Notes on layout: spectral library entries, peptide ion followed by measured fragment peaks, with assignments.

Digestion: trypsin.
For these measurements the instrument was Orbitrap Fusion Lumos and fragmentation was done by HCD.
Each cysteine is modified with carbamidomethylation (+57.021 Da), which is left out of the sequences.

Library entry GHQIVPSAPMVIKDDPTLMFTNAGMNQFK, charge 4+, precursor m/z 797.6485
724.347		999 = y6
535.301		986 = b5
120.081		907 = Imm-F
909.429		580 = y8
950.506		569 = b18^2+
1010.476		552 = y9
884.958		494 = b17-H2O^2+
795.389		480 = y7
436.232		446 = b4
1016.025		388 = b19^2+
790.420		370 = b8
195.088		365 = b2
893.964		354 = b17^2+
323.147		349 = b3
1157.544		330 = y10
136.076		300
129.103		267 = y1-H2O
1141.624		260
187.145		244 = int. TL-CO
147.113		222 = y1
215.140		206 = int. TL
294.182		190 = y2
340.261		189
812.527		169
1365.712		158
875.412		154
993.454		150 = y9-NH3
667.327		146 = y5
789.892		143
822.420		142
185.165		135
986.468		134
1087.061		132
159.092		126
1140.532		126
1018.516		125 = b10
199.181		124
892.403		119 = y8-NH3
1230.667		111 = b12
227.176		110
965.477		110 = b27^3+
795.914		108
233.166		107
216.099		106 = int. TN
987.992		106
794.913		104 = b15^2+
444.242		104 = b9^2+
1117.584		104 = b11
1288.586		103 = y11
175.119		102
300.156		102
1089.562		101 = b20^2+
793.398		101 = prec-NH3^4+
941.501		101 = b18-H2O^2+
1496.753		100
130.087		99 = y1-NH3
840.956		99
173.454		98
228.135		98
874.916		96
251.122		95
200.140		92
670.343		91
201.124		90
How sure: 99%

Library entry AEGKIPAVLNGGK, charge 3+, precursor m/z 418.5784
129.103		999 = y1-H2O
136.076		753
185.166		619
755.443		559 = y8
120.081		517
237.124		493
186.124		430 = y2-H2O
488.285		418 = y5
173.093		391 = a2
147.113		387 = y1
193.098		374
375.200		341 = y4
619.358		326
175.120		318
440.263		268
618.356		229
130.087		226 = y1-NH3
667.380		222 = b7
261.157		215 = y3
102.055		215 = Imm-E
573.361		210
173.129		207
616.369		202
587.353		199 = y6
201.088		175 = b2
499.289		173 = b5
260.198		168
215.140		166
157.134		166
201.124		164
718.422		159
299.209		158 = int. GKI
534.274		153
155.082		153
244.167		152
229.119		147
599.352		136
110.072		136
213.161		136
87.100		124
503.285		124
276.157		124
258.146		123
358.174		118 = y4-NH3
617.363		118
281.198		113
658.390		107 = y7
143.119		106
286.141		103
357.179		100
533.285		99
207.114		96
204.135		95 = y2
197.129		94
169.098		92
410.242		91
141.103		91
199.181		89
378.226		88 = y8^2+
766.448		88 = b8
185.129		87
376.229		87
240.135		86
601.342		84
How sure: 99%